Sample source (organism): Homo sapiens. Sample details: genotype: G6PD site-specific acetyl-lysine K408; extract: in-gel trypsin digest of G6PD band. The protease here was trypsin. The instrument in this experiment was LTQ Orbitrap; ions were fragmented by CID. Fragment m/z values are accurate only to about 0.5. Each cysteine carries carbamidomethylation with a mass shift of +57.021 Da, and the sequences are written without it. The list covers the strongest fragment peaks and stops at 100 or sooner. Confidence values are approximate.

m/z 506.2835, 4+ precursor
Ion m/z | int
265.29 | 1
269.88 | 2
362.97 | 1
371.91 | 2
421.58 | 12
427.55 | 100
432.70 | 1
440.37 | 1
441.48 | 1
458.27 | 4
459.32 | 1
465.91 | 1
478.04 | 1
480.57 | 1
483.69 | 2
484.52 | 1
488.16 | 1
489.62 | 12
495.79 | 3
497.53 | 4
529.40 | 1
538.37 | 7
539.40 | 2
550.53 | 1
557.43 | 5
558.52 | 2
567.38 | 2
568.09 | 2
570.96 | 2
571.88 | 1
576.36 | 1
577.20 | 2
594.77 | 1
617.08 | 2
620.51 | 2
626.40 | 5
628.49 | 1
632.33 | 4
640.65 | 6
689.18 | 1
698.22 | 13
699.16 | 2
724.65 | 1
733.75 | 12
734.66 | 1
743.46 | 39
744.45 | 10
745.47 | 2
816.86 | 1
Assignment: SRLTVADIRKQSEPFFK (firm, 99%)
Formula: C91H148N26O26 | Share of listed intensity explained: 78% | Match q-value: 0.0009 | Protein: Glucose-6-phosphate 1-dehydrogenase (G6PD, P11413) | Location: 73-89 | Taxon: Homo sapiens | Observed mass: 2021.105 Da
Assignments: 538.37 y4, 640.65 y10++, 427.55 y10+++, 698.22 y11++, 733.75 y12++, 489.62 y12+++, 458.27 b4, 557.43 b5, 743.46 b7, 421.58 y10-H2O+++, 459.32 b4 M+1, 558.52 b5 M+1, 744.45 b7 M+1